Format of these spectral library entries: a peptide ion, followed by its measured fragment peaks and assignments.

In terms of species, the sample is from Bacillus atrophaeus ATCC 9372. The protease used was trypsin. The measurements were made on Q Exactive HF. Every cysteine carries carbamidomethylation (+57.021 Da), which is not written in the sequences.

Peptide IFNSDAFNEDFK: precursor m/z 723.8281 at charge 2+
107.563 95 / 110.071 241 / 110.939 108 / 120.081 999 (F immonium) / 129.101 521 (y1-18) /
130.086 190 (y1-17) / 131.541 98 / 136.075 385 / 147.112 300 (y1) / 158.967 112 /
171.149 120 / 173.128 166 / 175.118 150 / 201.124 125 / 202.083 136 (internal NS) /
229.058 104 / 230.080 141 / 233.164 985 (a2) / 261.159 388 (b2) / 262.117 318 (internal FN) /
294.180 334 (y2) / 388.148 145 (internal NSDA) / 576.794 113 / 639.295 113 / 652.300 140 (y5) /
799.362 257 (y6) / 870.392 532 (y7) / 871.384 162 / 985.421 164 (y8) / 986.411 170 /
1072.446 333 (y9) / 1169.488 154 (y10-17) / 1186.504 516 (y10) / 1187.489 343 / 1287.464 119 /
1321.082 120 / 1447.606 125
How sure: 99%